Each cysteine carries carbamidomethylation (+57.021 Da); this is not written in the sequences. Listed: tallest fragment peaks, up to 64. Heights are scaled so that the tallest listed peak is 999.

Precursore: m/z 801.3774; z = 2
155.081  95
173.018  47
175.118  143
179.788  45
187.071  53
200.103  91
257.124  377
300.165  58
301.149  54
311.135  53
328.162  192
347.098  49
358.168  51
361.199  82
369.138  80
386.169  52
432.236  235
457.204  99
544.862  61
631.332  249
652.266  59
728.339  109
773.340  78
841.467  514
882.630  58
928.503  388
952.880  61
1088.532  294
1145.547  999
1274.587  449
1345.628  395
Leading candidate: GAQAEGCSPIAQAWR
Chance of being right: 99%
Mods: only the fixed ones; Molecular formula: C67H104N22O22S; Error: -0.9 ppm; Intensity explained: 87%; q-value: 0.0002; Protein: Threonine synthase (thrC1, O66864); Measured neutral mass: 1600.740 Da; Cleavage: one end was not made by the enzyme; Order not shown by the fragments: G1-Q3, P9-I10, A11-Q12
Peak annotations:
175.118,y1
361.199,y2
432.236,y3
631.332,y5
841.467,y7
928.503,y8
1088.532,y9
1145.547,y10
1274.587,y11
1345.628,y12
257.124,b3
328.162,b4
457.204,b5
728.339,y13-H2O^2
311.135,b4-NH3
300.165,a4
187.071,int(EG)
200.103,int(AQ)
386.169,int(QAEG)

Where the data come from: The sample material stems from Aquifex aeolicus. Sample conditions: strain: VF5; material: cells; medium: SME mineral medium with thiosulfate under H2/CO2; time: late exponential phase; extract: total protein extract (5% SDS), S-Trap digestion. Proteolysis: trypsin. How were the spectra acquired? On Q Exactive, using HCD.